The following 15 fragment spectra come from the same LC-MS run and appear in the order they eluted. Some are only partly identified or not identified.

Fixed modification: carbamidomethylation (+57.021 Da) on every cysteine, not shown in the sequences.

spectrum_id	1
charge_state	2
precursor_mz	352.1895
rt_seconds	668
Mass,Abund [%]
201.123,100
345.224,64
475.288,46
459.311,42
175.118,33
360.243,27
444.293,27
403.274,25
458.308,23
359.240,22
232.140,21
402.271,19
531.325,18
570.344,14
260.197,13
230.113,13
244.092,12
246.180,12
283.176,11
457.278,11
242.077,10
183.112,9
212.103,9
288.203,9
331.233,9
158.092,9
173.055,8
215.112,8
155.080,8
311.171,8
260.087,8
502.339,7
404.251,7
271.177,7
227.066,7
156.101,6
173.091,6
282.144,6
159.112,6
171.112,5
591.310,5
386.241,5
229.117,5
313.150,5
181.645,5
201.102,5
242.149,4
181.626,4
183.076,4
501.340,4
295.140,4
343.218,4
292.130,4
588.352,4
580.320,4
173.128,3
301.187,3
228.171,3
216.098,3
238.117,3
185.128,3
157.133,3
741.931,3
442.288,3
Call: DGSVLGR
Estimated probability: 0.99
Next best: none found
Modified residues: none | Elemental formula: C28H50N10O11 | Calculated monoisotopic mass: 702.3661 Da | Precursor error: -2.3 ppm | Share of listed intensity explained: 26% | Cleavages seen: 6 of 6 | Taxon: Saccharomyces cerevisiae | Neutral mass: 702.364 Da
Fragment ions: y1-NH3 at 158.092, b2 at 173.055, y1 at 175.118, y2-NH3 at 215.112, y2 at 232.140, b3-H2O at 242.077, b3 at 260.087, y3 at 345.224, y4 at 444.293, y5 at 531.325, y6 at 588.352

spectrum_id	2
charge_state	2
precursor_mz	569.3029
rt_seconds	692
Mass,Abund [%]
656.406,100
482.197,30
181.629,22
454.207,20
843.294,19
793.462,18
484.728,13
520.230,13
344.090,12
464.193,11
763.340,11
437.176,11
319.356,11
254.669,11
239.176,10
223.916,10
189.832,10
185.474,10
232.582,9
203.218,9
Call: TGGEHPAIISR
Estimated probability: 0.60
Next best: none of these - 0.40
Neutral mass: 1136.591 Da
Fragment ions: a5 at 454.207, b5-H2O at 464.193, b5 at 482.197, y6 at 656.406, y7 at 793.462

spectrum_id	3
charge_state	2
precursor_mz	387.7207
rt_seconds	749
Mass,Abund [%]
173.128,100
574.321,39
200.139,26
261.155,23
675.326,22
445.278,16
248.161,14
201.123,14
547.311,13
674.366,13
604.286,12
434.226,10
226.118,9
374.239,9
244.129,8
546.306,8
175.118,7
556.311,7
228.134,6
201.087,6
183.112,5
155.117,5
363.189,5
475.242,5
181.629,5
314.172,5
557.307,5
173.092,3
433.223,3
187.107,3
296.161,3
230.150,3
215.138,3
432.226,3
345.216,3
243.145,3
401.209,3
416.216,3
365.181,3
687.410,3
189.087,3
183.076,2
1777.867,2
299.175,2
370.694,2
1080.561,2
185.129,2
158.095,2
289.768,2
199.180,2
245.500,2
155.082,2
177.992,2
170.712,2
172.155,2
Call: SLEALNK
Estimated probability: 0.98
Next best: none found
Modified residues: none | Elemental formula: C33H59N9O12 | Calculated monoisotopic mass: 773.4283 Da | Precursor error: -1.9 ppm | Share of listed intensity explained: 61% | Cleavages seen: 5 of 6 | Taxon: Saccharomyces cerevisiae | Neutral mass: 773.427 Da
Fragment ions: int. EA-CO at 173.092, a2 at 173.128, int. EA-H2O at 183.076, b2-H2O at 183.112, int. AL at 185.129, int. LN-CO at 200.139, int. EA at 201.087, b2 at 201.123, int. LN at 228.134, y2-H2O at 243.145, y2-NH3 at 244.129, y2 at 261.155, int. LEA-H2O at 296.161, int. ALN at 299.175, int. LEA at 314.172, y3 at 374.239, b4 at 401.209, y4 at 445.278, y5-H2O at 556.311, y5 at 574.321, y6 at 687.410

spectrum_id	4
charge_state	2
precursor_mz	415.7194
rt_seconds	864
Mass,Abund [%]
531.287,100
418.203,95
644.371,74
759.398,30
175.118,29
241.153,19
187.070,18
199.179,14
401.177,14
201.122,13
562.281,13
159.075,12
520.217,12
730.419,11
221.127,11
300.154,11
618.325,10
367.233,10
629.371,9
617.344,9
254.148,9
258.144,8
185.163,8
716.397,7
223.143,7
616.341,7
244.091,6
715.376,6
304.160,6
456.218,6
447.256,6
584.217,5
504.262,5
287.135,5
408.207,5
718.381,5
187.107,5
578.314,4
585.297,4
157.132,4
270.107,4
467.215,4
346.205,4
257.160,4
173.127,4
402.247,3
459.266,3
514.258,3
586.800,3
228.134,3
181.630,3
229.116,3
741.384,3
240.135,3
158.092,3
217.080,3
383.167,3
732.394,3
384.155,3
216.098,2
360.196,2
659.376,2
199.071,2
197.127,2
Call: ADLINER
Estimated probability: 0.65
Next best: ADILNER - 0.30
These differ only by I and L, which have the same mass.
Neutral mass: 829.424 Da
Fragment ions (first sequence): y1-NH3 at 158.092, a2 at 159.075, y1 at 175.118, b2 at 187.070, int. DL-CO at 201.122, int. NE-CO at 216.098, int. IN at 228.134, int. DL at 229.116, int. NE at 244.091, y2-NH3 at 287.135, b3 at 300.154, y2 at 304.160, y3-NH3 at 401.177, y3 at 418.203, y4-NH3 at 514.258, y4 at 531.287, y5 at 644.371, y6-H2O at 741.384, y6 at 759.398

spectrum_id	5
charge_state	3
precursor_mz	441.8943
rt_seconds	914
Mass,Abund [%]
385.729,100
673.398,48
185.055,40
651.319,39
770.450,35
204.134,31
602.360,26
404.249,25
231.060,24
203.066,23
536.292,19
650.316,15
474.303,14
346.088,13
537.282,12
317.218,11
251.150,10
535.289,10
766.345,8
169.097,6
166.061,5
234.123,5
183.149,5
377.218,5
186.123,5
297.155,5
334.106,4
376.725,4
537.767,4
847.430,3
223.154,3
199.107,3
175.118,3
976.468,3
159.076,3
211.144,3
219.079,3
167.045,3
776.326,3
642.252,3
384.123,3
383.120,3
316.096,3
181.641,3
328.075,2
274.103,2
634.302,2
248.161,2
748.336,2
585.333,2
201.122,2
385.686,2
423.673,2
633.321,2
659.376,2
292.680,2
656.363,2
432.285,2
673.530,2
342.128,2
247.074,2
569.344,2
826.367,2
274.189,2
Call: IHPEDYHLATK
Estimated probability: 0.90
Next best: none found
Modified residues: none | Elemental formula: C60H90N16O18 | Calculated monoisotopic mass: 1322.6619 Da | Precursor error: -0.6 ppm | Share of listed intensity explained: 4% | Cleavages seen: 6 of 10 | Taxon: Saccharomyces cerevisiae | Neutral mass: 1322.661 Da
Fragment ions: a2 at 223.154, y2 at 248.161, b2 at 251.150, y4 at 432.285, y5 at 569.344, y7 at 847.430, y8 at 976.468
Likely interfering peptide: DDDMSLGK (2+), giving y2 at 204.134, b2 at 231.060, y3 at 317.218, b3 at 346.088, y4 at 404.249, y5 at 535.289, y6 at 650.316

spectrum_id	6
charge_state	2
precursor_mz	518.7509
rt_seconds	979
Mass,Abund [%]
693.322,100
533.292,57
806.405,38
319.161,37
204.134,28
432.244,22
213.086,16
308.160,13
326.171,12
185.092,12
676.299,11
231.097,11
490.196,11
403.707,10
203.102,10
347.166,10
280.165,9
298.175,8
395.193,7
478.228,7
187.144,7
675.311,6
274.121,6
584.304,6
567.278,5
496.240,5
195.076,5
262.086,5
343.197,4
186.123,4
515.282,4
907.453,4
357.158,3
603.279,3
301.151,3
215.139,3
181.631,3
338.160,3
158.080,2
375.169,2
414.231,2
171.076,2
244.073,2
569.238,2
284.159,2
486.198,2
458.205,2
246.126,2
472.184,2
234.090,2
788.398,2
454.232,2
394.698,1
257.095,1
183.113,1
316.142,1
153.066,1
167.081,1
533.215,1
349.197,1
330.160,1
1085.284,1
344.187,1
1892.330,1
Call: ETICTIDGK
Estimated probability: 0.99
Next best: none found
Modified residues: only the fixed ones | Elemental formula: C42H73N11O17S | Calculated monoisotopic mass: 1035.4907 Da | Precursor error: -3.3 ppm | Share of listed intensity explained: 81% | Cleavages seen: 7 of 8 | Taxon: Saccharomyces cerevisiae | Neutral mass: 1035.487 Da
Fragment ions: y2-H2O at 186.123, int. TI-CO at 187.144, a2 at 203.102, y2 at 204.134, b2-H2O at 213.086, int. TI at 215.139, b2 at 231.097, int. CT-CO at 234.090, int. CT-H2O at 244.073, int. IC-CO at 246.126, int. CT at 262.086, int. IC at 274.121, y3-H2O at 301.151, y3 at 319.161, b3-H2O at 326.171, y6-H2O(2+) at 338.160, y6(2+) at 347.166, int. TIC-H2O at 357.158, int. TIC at 375.169, y7-H2O(2+) at 394.698, y7-NH3(2+) at 395.193, y7(2+) at 403.707, y4-H2O at 414.231, y4 at 432.244, y8(2+) at 454.232, b4-H2O at 486.198, int. CTID at 490.196, y5-H2O at 515.282, y5 at 533.292, y6-H2O at 675.311, y6-NH3 at 676.299, y6 at 693.322, y7-H2O at 788.398, y7 at 806.405, y8 at 907.453

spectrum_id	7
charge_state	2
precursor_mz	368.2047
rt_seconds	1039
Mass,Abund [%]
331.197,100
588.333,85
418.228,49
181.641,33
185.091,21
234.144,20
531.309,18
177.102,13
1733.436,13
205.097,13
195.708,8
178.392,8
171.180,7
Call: FGLSPSK
Estimated probability: 0.99
Next best: none found
Modified residues: none | Elemental formula: C34H54N8O10 | Calculated monoisotopic mass: 734.3963 Da | Precursor error: -2.0 ppm | Share of listed intensity explained: 82% | Cleavages seen: 5 of 6 | Taxon: Saccharomyces cerevisiae | Neutral mass: 734.395 Da
Fragment ions: a2 at 177.102, int. SP at 185.091, b2 at 205.097, y2 at 234.144, y3 at 331.197, y4 at 418.228, y5 at 531.309, y6 at 588.333

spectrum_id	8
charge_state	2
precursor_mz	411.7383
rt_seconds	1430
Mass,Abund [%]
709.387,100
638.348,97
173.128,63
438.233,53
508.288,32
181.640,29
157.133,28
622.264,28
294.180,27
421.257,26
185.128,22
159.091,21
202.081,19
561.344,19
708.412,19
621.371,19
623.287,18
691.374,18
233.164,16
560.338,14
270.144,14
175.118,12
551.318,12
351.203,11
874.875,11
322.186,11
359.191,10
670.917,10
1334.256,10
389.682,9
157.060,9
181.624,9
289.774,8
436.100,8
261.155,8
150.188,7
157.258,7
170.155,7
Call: IASISGFK
Estimated probability: 0.99
Next best: none found
Modified residues: none | Elemental formula: C38H63N9O11 | Calculated monoisotopic mass: 821.4647 Da | Precursor error: -3.2 ppm | Share of listed intensity explained: 45% | Cleavages seen: 6 of 7 | Taxon: Saccharomyces cerevisiae | Neutral mass: 821.462 Da
Fragment ions: a2 at 157.133, b2 at 185.128, y2 at 294.180, y3 at 351.203, int. ASIS at 359.191, y4 at 438.233, y5 at 551.318, y6 at 638.348, y7-H2O at 691.374, y7 at 709.387

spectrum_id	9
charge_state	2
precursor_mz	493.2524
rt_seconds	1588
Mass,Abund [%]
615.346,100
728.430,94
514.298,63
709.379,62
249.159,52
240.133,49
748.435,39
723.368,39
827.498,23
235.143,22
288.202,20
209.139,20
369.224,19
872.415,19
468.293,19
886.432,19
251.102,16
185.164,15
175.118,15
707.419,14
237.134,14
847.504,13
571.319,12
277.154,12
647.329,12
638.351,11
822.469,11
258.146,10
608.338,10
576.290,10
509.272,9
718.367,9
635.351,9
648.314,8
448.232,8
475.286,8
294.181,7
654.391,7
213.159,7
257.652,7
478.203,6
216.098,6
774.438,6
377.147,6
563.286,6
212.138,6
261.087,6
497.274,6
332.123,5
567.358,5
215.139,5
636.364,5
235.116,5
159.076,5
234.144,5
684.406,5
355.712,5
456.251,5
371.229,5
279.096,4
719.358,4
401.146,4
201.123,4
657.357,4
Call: VYDVSQFK
Estimated probability: 0.90
Next best: none found
Modified residues: none | Elemental formula: C46H68N10O14 | Calculated monoisotopic mass: 984.4916 Da | Precursor error: -1.4 ppm | Share of listed intensity explained: 11% | Cleavages seen: 5 of 7 | Taxon: Saccharomyces cerevisiae | Neutral mass: 984.490 Da
Fragment ions: a2 at 235.143, y2-NH3 at 277.154, y2 at 294.181, y4 at 509.272, y5 at 608.338, y6 at 723.368, y7 at 886.432

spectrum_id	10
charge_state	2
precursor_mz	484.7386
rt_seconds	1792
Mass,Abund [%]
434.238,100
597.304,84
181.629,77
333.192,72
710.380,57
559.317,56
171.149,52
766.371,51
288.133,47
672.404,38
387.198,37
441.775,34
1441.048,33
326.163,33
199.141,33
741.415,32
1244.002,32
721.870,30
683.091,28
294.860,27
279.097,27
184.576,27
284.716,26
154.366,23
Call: EELYTWK
Estimated probability: 0.99
Next best: none found
Modified residues: none | Elemental formula: C46H65N9O14 | Calculated monoisotopic mass: 967.4651 Da | Precursor error: -2.5 ppm | Share of listed intensity explained: 30% | Cleavages seen: 4 of 6 | Taxon: Saccharomyces cerevisiae | Neutral mass: 967.463 Da
Fragment ions: y2 at 333.192, y3 at 434.238, y4 at 597.304, y5 at 710.380

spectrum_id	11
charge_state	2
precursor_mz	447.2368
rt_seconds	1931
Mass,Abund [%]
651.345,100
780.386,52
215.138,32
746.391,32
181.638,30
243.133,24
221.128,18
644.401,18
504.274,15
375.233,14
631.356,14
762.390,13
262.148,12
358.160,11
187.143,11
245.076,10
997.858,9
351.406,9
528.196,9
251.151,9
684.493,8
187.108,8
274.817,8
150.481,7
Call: IEFEISR
Estimated probability: 0.99
Next best: none found
Modified residues: none | Elemental formula: C40H64N10O13 | Calculated monoisotopic mass: 892.4654 Da | Precursor error: -7.1 ppm | Share of listed intensity explained: 53% | Cleavages seen: 5 of 6 | Taxon: Saccharomyces cerevisiae | Neutral mass: 892.459 Da
Fragment ions: a2 at 215.138, b2 at 243.133, y2 at 262.148, y3 at 375.233, y4 at 504.274, y5 at 651.345, y6 at 780.386

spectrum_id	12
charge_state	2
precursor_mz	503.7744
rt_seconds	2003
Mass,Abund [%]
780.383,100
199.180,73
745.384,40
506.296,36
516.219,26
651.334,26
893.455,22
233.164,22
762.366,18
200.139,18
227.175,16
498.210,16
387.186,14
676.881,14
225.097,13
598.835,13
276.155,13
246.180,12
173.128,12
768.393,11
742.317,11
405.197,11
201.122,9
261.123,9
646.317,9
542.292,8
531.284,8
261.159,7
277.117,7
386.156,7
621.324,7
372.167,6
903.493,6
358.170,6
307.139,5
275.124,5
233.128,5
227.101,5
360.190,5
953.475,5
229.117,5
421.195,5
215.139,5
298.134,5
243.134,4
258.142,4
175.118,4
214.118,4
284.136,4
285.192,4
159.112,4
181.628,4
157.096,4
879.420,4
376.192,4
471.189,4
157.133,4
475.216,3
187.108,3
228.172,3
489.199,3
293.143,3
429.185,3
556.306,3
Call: LIEFVEEK
Estimated probability: 0.99
Next best: none found
Modified residues: none | Elemental formula: C47H75N9O15 | Calculated monoisotopic mass: 1005.5383 Da | Precursor error: -4.0 ppm | Share of listed intensity explained: 40% | Cleavages seen: 5 of 7 | Taxon: Saccharomyces cerevisiae | Neutral mass: 1005.534 Da
Fragment ions: a2 at 199.180, b2 at 227.175, y2-H2O at 258.142, y2 at 276.155, y3-H2O at 387.186, y3 at 405.197, y5 at 651.334, y6-H2O at 762.366, y6 at 780.383, y7 at 893.455

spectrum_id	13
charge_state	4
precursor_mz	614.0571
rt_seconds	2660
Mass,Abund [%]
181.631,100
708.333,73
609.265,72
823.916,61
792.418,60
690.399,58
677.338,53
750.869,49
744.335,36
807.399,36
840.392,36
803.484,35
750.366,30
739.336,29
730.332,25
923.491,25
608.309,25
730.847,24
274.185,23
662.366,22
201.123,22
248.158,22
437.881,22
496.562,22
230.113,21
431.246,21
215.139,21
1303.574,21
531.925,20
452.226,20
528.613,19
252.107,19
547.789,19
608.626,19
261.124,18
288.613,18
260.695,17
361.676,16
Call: NHDELVVFSHDGHYLTIEVTK
Estimated probability: 0.90
Next best: none found
Modified residues: none | Elemental formula: C110H165N29O35 | Calculated monoisotopic mass: 2452.2023 Da | Precursor error: -1.2 ppm | Share of listed intensity explained: 42% | Cleavages seen: 9 of 20 | Taxon: Saccharomyces cerevisiae | Neutral mass: 2452.199 Da
Fragment ions: y2 at 248.158, b2 at 252.107, b13(3+) at 496.562, b5 at 609.265, y6 at 690.399, b6 at 708.333, b13(2+) at 744.335, y13(2+) at 750.366, y13(2+) isotope at 750.869, y7 at 803.484, b7 at 807.399, y14(2+) at 823.916

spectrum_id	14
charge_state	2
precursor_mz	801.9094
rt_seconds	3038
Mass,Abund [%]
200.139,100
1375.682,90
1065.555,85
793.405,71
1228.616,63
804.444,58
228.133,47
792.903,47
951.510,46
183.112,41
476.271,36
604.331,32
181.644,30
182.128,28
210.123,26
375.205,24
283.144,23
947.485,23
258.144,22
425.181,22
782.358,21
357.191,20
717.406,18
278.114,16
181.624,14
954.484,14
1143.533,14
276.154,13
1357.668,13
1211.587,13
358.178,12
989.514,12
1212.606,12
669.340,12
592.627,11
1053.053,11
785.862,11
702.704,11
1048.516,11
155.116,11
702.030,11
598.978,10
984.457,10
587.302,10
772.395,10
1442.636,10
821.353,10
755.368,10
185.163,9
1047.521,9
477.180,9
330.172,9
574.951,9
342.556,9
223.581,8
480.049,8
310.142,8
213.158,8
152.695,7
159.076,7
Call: QVFYNFSLQTVEK
Estimated probability: 0.99
Next best: none found
Modified residues: none | Elemental formula: C75H111N17O22 | Calculated monoisotopic mass: 1601.8090 Da | Precursor error: -2.9 ppm | Share of listed intensity explained: 63% | Cleavages seen: 9 of 12 | Taxon: Saccharomyces cerevisiae | Neutral mass: 1601.804 Da
Fragment ions: a2 at 200.139, b2-H2O at 210.123, b2 at 228.133, y2-H2O at 258.144, y2 at 276.154, int. YN at 278.114, b3-H2O at 357.191, b3-NH3 at 358.178, b3 at 375.205, int. FYN at 425.181, y4 at 476.271, y5-NH3 at 587.302, y5 at 604.331, y6 at 717.406, b6-NH3 at 782.358, precursor-H2O(2+) at 792.903, precursor-NH3(2+) at 793.405, y7 at 804.444, y8 at 951.510, y9-NH3 at 1048.516, y9 at 1065.555, b10-NH3 at 1211.587, y11-H2O at 1357.668, y11 at 1375.682

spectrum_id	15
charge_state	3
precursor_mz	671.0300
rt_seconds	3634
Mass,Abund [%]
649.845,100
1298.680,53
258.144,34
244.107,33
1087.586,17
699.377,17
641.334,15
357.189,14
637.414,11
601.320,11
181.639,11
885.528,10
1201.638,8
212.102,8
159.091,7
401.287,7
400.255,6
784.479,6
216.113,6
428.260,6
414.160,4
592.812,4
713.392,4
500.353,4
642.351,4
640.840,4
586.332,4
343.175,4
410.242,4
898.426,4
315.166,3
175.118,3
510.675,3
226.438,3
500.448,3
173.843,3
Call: SGLLGWVPNSDTFHVLIR
Estimated probability: 0.99
Next best: none found
Modified residues: none | Elemental formula: C93H143N25O25 | Calculated monoisotopic mass: 2010.0687 Da | Precursor error: -0.3 ppm | Share of listed intensity explained: 88% | Cleavages seen: 11 of 17 | Neutral mass: 2010.068 Da
Fragment ions: Imm-W at 159.091, y1 at 175.118, int. PN at 212.102, int. GW-CO at 216.113, int. GW at 244.107, b3 at 258.144, int. GWV at 343.175, int. LGW at 357.189, y3 at 401.287, b5-H2O at 410.242, int. PNSD at 414.160, y4 at 500.353, y10(2+) at 601.320, y5 at 637.414, y11-H2O(2+) at 640.840, y11-NH3(2+) at 641.334, y11(2+) at 649.845, y12(2+) at 699.377, b7 at 713.392, y6 at 784.479, y7 at 885.528, y9 at 1087.586, y10 at 1201.638, y11 at 1298.680

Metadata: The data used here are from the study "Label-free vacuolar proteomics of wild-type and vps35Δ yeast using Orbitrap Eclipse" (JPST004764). Sample: Saccharomyces cerevisiae. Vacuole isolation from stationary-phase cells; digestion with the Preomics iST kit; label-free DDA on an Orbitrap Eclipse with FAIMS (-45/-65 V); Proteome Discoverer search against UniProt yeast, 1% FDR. Sample conditions: strain: BY4741; material: isolated vacuoles; genotype: vps35 deletion; time: stationary phase. Protein cleavage by trypsin. Fragmentation: HCD; instrument: Orbitrap Eclipse.